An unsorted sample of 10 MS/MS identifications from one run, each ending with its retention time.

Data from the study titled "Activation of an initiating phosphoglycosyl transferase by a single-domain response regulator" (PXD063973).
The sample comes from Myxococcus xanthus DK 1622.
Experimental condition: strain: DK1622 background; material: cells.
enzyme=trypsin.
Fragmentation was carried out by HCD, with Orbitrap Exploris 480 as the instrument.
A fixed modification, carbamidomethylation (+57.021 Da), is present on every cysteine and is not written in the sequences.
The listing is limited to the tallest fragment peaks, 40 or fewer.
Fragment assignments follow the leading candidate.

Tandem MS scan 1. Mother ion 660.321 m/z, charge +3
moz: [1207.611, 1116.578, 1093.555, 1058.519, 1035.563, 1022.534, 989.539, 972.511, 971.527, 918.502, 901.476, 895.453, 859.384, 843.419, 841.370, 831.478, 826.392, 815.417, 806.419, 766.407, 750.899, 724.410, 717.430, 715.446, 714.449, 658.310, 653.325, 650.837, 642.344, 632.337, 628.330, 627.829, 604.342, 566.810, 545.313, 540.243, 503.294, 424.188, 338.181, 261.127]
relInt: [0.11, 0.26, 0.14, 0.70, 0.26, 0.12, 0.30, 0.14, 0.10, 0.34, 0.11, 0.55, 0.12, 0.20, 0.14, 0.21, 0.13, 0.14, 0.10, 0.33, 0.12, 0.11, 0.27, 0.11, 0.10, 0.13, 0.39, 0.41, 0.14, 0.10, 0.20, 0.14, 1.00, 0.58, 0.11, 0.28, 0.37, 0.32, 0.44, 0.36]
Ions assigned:
503.294  y4
604.342  y5 +T
717.430  y6 +L
831.478  y7 +N
918.502  y8 +S
989.539  y9 +A
1207.611  y11 +SM
658.310  b6
859.384  b8 +NS
901.476  y8-17
971.527  y9-18
972.511  y9-17
841.370  b8-18
Rank 1: DLTDNVNSMASNLTTQVR
Confidence: very strong, 99%
RT: 28.6 min

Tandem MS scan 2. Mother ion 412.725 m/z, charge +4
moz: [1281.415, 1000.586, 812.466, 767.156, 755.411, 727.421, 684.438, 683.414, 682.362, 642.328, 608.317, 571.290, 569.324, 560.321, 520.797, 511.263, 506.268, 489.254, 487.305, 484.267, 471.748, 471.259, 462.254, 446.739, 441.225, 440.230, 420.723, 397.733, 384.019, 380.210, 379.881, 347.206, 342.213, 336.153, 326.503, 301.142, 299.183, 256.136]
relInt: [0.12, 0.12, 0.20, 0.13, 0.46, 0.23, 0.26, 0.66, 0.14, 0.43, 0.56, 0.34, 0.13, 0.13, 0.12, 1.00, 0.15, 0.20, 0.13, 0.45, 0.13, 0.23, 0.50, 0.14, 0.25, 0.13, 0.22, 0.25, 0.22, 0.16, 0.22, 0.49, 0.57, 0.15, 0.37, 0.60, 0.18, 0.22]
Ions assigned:
487.305  y4
683.414  y6 +PV
342.213  y6^2
812.466  y7 +E
471.259  y8^2 +E
520.797  y9^2 +V
569.324  y10^2 +P
379.881  y10^3
299.183  b3 +AAR
511.263  b5 +PD
256.136  b5^2
608.317  b6 +P
397.733  y7-18^2
462.254  y8-18^2
560.321  y10-18^2
440.230  ARPD internal
Rank 1: AARPDPVEEPVRPSK
Confidence: very strong, 99%
Likely also present: ARVEDALHATR, 3+, precursor 413.56. Ions: y3 347.206, y4 484.267, b5 571.290, b7 755.411
RT: 11.7 min

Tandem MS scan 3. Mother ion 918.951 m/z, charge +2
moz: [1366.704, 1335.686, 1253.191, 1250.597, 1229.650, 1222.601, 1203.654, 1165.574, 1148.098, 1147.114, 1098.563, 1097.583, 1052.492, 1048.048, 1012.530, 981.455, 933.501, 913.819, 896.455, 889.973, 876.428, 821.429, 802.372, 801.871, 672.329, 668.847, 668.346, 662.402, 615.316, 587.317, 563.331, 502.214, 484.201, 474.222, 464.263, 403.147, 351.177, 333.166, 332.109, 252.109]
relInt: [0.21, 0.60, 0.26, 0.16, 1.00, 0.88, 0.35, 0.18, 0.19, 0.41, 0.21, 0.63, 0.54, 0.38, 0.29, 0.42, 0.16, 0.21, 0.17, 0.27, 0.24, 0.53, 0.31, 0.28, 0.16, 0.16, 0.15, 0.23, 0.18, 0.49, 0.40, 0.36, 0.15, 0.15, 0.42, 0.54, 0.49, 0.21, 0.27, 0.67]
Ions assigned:
587.317  y5
821.429  y7 +PH
981.455  y8 +C
1052.492  y9 +A
1165.574  y10 +L
1222.601  y11 +G
1335.686  y12 +L
668.346  y12^2
332.109  b3 +SED
403.147  b4 +A
502.214  b5 +V
672.329  b7 +LG
1250.597  b12
484.201  b5-18
474.222  a5
668.847  y12^2+i
Rank 1: SEDAVLGLACPHPLSDR
Confidence: very strong, 99%
RT: 24.8 min

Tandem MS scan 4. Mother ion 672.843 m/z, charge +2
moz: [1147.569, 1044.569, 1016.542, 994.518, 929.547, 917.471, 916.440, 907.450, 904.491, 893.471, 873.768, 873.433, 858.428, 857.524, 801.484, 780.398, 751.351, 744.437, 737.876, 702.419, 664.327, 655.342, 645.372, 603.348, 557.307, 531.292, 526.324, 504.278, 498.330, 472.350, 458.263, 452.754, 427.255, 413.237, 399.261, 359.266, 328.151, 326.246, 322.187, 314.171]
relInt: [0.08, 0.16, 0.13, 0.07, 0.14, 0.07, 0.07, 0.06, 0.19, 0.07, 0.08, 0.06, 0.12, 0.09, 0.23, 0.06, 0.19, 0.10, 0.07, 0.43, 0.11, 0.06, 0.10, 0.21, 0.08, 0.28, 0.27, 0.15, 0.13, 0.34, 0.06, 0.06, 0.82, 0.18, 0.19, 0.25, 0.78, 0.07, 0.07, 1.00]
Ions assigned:
504.278  y4
603.348  y5 +V
702.419  y6 +V
801.484  y7 +V
929.547  y8 +Q
1044.569  y9 +D
664.327  precursor-17^2
Rank 1: GNEDQVVVDITR
Confidence: very strong, 99%
RT: 22.1 min

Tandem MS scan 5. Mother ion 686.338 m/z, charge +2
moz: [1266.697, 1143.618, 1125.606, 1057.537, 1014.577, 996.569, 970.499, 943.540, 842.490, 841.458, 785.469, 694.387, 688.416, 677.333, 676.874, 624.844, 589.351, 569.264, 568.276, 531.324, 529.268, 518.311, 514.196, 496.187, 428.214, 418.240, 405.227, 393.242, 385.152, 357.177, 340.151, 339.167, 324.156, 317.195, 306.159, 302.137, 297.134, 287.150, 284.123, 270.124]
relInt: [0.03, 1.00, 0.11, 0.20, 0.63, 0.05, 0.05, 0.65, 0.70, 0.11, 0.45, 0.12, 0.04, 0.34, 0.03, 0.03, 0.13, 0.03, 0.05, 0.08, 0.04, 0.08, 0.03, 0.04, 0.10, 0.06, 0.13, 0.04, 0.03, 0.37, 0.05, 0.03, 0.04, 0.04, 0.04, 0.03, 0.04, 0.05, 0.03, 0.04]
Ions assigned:
317.195  y3 +AAR
418.240  y4 +T
531.324  y5 +L
694.387  y6 +Y
841.458  y7 +F
970.499  y8 +E
1057.537  y9 +S
529.268  y9^2
297.134  b2-18
385.152  b3-17
514.196  b4-17
287.150  a2
677.333  precursor-18^2
Rank 1: QWSEFYLTAAR
Confidence: very strong, 99%
Likely also present: NIEATGPVAIVMR, 2+, precursor 685.88. Ions: y2 306.159, b3 357.177, y3 405.227, b4 428.214, y4 518.311, y5 589.351, y6 688.416, y7 785.469, y8 842.490, y9 943.540, y10 1014.577, y11 1143.618
RT: 28.7 min

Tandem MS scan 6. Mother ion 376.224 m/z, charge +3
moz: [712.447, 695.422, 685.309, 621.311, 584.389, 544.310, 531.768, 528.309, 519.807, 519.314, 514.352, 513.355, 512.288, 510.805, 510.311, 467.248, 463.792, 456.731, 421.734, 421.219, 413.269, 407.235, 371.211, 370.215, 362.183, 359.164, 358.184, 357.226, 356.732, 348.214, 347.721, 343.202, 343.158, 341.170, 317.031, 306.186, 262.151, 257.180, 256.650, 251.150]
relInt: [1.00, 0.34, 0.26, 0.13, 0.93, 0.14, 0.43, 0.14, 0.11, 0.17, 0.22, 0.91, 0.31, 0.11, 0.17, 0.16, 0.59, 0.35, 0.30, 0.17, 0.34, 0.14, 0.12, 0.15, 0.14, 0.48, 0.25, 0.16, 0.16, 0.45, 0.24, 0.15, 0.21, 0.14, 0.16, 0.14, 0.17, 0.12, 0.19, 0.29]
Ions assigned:
513.355  y4
257.180  y4^2
584.389  y5 +A
712.447  y6 +Q
356.732  y6^2
413.269  y7^2 +L
463.792  y8^2 +T
528.309  y9^2 +E
695.422  y6-17
348.214  y6-17^2
519.314  y9-18^2
519.807  y9-17^2
370.215  precursor-18^3
Rank 1: AETLQAPLKR
Confidence: very strong, 99%
RT: 14.4 min

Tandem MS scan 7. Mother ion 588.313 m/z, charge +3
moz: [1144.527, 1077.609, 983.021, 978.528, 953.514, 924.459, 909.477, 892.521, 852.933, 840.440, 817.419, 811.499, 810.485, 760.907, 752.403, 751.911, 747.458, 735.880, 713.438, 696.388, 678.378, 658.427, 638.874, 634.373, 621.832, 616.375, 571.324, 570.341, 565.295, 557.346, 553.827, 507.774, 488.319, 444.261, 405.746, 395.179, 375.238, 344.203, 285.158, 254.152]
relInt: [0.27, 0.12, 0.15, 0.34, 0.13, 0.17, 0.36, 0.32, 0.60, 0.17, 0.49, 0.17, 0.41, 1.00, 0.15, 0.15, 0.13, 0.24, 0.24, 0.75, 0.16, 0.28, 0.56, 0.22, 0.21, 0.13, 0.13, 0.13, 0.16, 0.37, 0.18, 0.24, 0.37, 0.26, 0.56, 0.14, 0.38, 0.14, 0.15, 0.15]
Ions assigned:
375.238  y3 +VTR
488.319  y4 +L
658.427  y6 +GL
553.827  y9^2 +REY
638.874  y11^2 +GL
696.388  y12^2 +D
760.907  y13^2 +E
751.911  y13-18^2
752.403  y13-17^2
924.459  b8-18
1144.527  b10-18
735.880  b13-17^2
Rank 1: ELEDGLREYGLLVTR
Confidence: very strong, 99%
RT: 29.2 min

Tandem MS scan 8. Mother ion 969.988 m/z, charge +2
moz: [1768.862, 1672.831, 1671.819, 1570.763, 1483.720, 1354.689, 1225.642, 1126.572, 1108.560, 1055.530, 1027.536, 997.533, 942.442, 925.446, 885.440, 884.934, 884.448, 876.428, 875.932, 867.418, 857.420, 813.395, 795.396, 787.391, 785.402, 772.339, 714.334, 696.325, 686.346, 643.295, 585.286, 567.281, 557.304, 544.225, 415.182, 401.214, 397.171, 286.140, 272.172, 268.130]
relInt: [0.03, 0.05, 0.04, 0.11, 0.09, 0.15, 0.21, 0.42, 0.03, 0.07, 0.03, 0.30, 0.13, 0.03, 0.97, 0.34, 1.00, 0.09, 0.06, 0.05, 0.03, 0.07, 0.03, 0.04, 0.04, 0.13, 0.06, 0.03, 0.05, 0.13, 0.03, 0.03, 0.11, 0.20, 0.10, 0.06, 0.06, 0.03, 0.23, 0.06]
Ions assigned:
272.172  y2 +PR
401.214  y3 +E
557.304  y5 +GV
686.346  y6 +E
787.391  y7 +T
884.448  y8 +P
997.533  y9 +L
1126.572  y10 +E
1225.642  y11 +V
1354.689  y12 +E
1483.720  y13 +E
1570.763  y14 +S
1671.819  y15 +T
1768.862  y16 +P
884.934  y16^2
585.286  b6
714.334  b7 +E
813.395  b8 +V
942.442  b9 +E
1055.530  b10 +L
867.418  y8-17
1108.560  y10-18
875.932  y16-18^2
876.428  y16-17^2
567.281  b6-18
696.325  b7-18
795.396  b8-18
785.402  a8
1027.536  a10
268.130  PTS-18 internal
286.140  PTS internal
415.182  PTSE internal
544.225  PTSEE internal
643.295  PTSEEV internal
1672.831  y15+i
Rank 1: GLPTSEEVELPTEGVEPR
Confidence: very strong, 99%
RT: 26.6 min

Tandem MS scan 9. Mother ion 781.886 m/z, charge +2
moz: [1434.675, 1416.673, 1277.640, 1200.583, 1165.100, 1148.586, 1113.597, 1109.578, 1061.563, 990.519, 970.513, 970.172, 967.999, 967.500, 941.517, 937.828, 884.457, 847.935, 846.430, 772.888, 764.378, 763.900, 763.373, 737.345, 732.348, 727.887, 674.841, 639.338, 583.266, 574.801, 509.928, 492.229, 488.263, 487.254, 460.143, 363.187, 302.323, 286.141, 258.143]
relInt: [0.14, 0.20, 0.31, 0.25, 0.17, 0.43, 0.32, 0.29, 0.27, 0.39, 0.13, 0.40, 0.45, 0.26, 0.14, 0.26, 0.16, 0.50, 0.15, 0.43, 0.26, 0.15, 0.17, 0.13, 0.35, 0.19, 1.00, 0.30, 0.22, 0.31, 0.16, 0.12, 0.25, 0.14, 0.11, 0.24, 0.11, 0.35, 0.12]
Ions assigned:
363.187  y3 +SEK
492.229  y4 +E
990.519  y9
1061.563  y10 +A
1148.586  y11 +S
574.801  y11^2
1277.640  y12 +E
674.841  y13^2 +A
732.348  y14^2 +D
286.141  b3 +VDA
1200.583  b12
1416.673  b14 +SE
487.254  y9-17^2
258.143  a3
772.888  precursor-18^2
Rank 1: VDAESASALRAESEK
Confidence: very strong, 99%
RT: 13.6 min

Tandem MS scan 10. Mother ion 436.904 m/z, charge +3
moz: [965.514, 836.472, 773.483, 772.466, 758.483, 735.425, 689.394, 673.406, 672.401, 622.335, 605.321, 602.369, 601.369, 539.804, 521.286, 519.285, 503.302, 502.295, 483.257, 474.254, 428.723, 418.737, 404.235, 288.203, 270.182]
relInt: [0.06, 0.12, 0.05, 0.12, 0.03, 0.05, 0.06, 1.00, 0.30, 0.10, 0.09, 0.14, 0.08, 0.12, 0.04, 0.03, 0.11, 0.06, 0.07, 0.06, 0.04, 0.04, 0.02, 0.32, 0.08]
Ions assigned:
521.286  y4
622.335  y5 +T
735.425  y6 +L
836.472  y7 +T
418.737  y7^2
965.514  y8 +E
483.257  y8^2
539.804  y9^2 +L
605.321  y10^2 +M
474.254  y8-18^2
Rank 1: VMLETLTSMKR
Confidence: very strong, 99%
RT: 22.5 min